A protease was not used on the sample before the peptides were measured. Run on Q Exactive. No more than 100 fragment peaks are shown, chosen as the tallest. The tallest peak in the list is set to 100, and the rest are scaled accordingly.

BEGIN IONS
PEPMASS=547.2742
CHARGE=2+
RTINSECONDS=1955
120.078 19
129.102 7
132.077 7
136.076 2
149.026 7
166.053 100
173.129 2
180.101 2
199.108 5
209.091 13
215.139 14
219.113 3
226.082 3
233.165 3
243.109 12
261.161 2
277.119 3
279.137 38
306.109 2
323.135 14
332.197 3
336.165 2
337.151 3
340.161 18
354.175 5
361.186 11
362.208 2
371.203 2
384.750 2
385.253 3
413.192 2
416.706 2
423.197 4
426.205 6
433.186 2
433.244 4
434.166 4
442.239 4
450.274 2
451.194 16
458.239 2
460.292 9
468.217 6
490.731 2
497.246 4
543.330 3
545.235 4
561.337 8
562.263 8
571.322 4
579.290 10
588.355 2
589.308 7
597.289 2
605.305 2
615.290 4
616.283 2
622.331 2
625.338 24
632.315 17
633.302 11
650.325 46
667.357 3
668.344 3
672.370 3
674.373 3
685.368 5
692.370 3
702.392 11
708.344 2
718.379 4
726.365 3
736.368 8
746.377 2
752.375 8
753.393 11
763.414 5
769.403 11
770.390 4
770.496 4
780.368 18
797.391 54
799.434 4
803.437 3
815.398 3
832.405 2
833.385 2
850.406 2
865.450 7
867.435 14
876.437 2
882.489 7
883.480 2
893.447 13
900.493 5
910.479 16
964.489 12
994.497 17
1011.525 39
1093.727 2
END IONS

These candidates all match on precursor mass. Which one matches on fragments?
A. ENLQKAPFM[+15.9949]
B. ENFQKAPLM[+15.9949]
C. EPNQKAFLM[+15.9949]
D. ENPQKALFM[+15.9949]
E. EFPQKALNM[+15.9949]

Chosen: C (EPNQKAFLM[+15.9949]). Series b and y, matched ions: 2 for A, 4 for B, 11 for C, 8 for D and 3 for E.

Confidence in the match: 99%
Peak annotations: Imm-F = 120.078 | y1+ = 166.053 | a2+ = 199.108 | b2-H2O+ = 209.091 | y2-CH4SO+ = 215.139 | internal AF = 219.113 | internal FL-CO = 233.165 | internal NQ = 243.109 | internal FL = 261.161 | y2+ = 279.137 | b3-H2O+ = 323.135 | internal AFL = 332.197 | internal PNQ = 340.161 | y3-CH4SO+ = 362.208 | internal NQK = 371.203 | y3+ = 426.205 | y4-CH4SO+ = 433.244 | internal NQKA = 442.239 | b4-H2O+ = 451.194 | internal KAFL = 460.292 | y4+ = 497.246 | y5-CH4SO+ = 561.337 | b5-H2O+ = 579.290 | b5+ = 597.289 | y5+ = 625.338 | b6-H2O+ = 650.325 | b6+ = 668.344 | y6-NH3+ = 736.368 | y6+ = 753.393 | b7-H2O+ = 797.391 | y7-CH4SO+ = 803.437 | b7+ = 815.398 | y7-NH3+ = 850.406 | y7+ = 867.435 | y8-CH4SO+ = 900.493 | b8-H2O+ = 910.479 | y8+ = 964.489